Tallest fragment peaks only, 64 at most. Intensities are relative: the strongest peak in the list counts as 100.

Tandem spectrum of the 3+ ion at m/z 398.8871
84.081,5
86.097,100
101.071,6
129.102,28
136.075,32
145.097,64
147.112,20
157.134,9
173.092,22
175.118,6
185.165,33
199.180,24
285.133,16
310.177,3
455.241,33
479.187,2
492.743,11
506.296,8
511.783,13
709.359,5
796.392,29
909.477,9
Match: TAILSNEKYR (confident, 99%)
PTMs: none | Monoisotopic mass: 1193.6404 Da | Precursor mass error: -0.8 ppm | Intensity explained: 67% | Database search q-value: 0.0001 | Measured neutral mass: 1193.639 Da
Peak labels:
84.081,5 "K-NH3 immonium"
86.097,100 "L/I immonium"
101.071,6 "?"
129.102,28 "?"
136.075,32 "Y immonium"
145.097,64 "a2"
147.112,20 "?"
157.134,9 "?"
173.092,22 "b2"
175.118,6 "y1"
185.165,33 "?"
199.180,24 "?"
285.133,16 "?"
310.177,3 "?"
455.241,33 "y7 2+"
479.187,2 "?"
492.743,11 "?"
506.296,8 "?"
511.783,13 "y8 2+"
709.359,5 "y5"
796.392,29 "y6"
909.477,9 "y7"

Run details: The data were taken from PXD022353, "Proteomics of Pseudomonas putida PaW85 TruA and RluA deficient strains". Taxonomy: Pseudomonas putida KT2440. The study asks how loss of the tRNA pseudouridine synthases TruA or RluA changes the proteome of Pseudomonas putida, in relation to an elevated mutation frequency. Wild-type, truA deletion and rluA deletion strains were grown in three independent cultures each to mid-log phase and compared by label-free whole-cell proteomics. Recorded for this sample: strain: PaW85 (KT2440 isogenic); material: whole cells; genotype: truA deletion; medium: M9 glucose + casamino acids; time: mid-log phase. Protein digestion was performed with trypsin. The instrument in this experiment was LTQ Orbitrap XL.